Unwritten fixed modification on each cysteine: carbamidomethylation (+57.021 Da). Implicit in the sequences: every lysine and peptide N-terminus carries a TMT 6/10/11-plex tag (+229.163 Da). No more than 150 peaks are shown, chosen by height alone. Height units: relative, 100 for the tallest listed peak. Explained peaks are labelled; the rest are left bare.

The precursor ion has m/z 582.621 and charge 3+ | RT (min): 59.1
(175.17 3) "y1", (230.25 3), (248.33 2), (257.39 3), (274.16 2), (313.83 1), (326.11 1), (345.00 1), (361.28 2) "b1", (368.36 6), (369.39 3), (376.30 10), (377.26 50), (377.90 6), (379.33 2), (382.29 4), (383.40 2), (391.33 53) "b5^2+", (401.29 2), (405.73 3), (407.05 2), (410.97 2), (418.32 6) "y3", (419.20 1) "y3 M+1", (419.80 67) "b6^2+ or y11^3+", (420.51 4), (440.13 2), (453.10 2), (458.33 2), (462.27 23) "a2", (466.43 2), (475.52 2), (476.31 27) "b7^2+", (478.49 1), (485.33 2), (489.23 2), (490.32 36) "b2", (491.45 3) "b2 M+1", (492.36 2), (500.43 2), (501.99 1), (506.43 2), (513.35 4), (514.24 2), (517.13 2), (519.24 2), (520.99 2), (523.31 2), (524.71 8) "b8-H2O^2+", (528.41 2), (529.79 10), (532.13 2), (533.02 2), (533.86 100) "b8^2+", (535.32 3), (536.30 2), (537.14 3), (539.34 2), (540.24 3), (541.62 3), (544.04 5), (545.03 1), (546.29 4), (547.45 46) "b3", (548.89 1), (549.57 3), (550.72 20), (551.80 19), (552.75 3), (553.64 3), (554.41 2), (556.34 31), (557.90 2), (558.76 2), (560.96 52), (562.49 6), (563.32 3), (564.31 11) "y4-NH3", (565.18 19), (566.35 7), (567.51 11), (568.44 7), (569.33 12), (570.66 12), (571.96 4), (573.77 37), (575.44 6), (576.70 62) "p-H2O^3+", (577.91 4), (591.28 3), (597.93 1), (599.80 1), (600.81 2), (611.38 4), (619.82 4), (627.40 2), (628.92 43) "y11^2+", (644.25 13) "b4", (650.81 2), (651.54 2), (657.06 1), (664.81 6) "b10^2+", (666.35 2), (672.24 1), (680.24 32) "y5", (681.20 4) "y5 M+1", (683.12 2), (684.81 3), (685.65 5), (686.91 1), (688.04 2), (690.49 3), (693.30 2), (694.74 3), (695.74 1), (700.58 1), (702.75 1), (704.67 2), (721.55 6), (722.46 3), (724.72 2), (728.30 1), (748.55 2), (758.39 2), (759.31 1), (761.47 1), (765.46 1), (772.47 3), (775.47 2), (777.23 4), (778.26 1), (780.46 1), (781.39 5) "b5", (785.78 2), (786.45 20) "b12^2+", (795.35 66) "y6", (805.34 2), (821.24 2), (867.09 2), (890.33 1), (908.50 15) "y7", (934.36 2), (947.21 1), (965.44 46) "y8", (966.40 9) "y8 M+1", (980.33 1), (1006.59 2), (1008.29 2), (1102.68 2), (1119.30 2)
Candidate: MEGPHGLDVYNER
Probability: 0.99
Mods: only the fixed ones | Theoretical neutral mass: 1744.8406 Da | Matched intensity: 56% | Cleavages seen: 10 of 12 | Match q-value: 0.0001 | Measured neutral mass: 1744.841 Da

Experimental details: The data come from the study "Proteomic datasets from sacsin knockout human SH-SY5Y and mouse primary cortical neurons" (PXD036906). The sample was prepared from Mus musculus. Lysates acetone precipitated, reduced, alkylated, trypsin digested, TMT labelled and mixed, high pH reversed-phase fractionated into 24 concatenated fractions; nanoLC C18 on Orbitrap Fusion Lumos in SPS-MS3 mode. Enzyme used for proteolysis: trypsin. How were the ions fragmented? By CID. Fragments were measured at unit resolution, so match them within 0.5 m/z.